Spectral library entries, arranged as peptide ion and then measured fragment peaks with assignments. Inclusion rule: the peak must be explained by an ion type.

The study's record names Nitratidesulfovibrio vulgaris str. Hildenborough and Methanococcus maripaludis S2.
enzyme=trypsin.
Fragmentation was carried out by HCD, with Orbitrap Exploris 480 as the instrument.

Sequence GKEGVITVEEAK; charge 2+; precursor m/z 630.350
102.06 8 imm(E)
129.10 100 y1-H2O
130.09 7 y1-NH3
147.11 16 y1
169.10 9 b2-NH3
173.09 12 EA-CO internal
183.08 13 EA-H2O internal
186.12 60 b2
201.09 6 EA internal
218.15 22 y2
286.14 11 EGV internal
297.16 15 b3-H2O
315.17 28 b3
329.18 6 y3-H2O
347.19 9 y3
372.19 7 b4
443.26 11 a5
471.26 17 b5
476.24 19 y4
556.35 5 a6
575.31 14 y5
584.34 11 b6
601.84 8 y11^2
621.35 10 precursor-H2O^2
676.35 41 y6
789.44 69 y7
888.50 15 y8
945.53 83 y9
1042.55 9 b10
1056.57 11 y10-H2O
1074.57 86 y10
1113.59 5 b11
Confidence: secure

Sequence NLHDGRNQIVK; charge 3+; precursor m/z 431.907
110.07 23 imm(H)
129.10 100 y1-H2O
130.09 33 y1-NH3
147.11 84 y1
200.14 53 a2
246.18 12 y2
356.20 24 y9^3
407.75 17 y7^2
426.24 13 precursor-NH3^3
459.72 9 b8-NH3^2
465.26 14 y8^2
468.23 40 b8^2
524.78 19 b9^2
533.79 68 y9^2
590.34 9 y10^2
693.35 8 b6
Confidence: secure

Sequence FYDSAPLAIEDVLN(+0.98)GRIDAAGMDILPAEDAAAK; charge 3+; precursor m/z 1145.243
120.08 41 imm(F)
129.10 17 y1-H2O
136.08 25 imm(Y)
211.15 7 PL internal
282.18 12 APL internal
283.15 36 a2
311.14 16 b2
360.23 17 y4
426.17 28 b3
475.25 8 y5
495.19 11 b4-H2O
513.20 9 b4
556.24 18 a5
566.23 12 b5-H2O
584.24 9 b5
772.39 59 y8
885.47 17 y9
942.98 11 y19^2
998.55 19 y10
1106.56 8 y22^2
1113.58 14 y11
1164.09 9 y23^2
1228.61 26 y24^2
1285.14 20 y25^2
1301.64 7 y13
1425.74 100 y28^2
1443.72 11 y15
1461.25 9 y29^2
1562.28 10 y31^2
Confidence: probable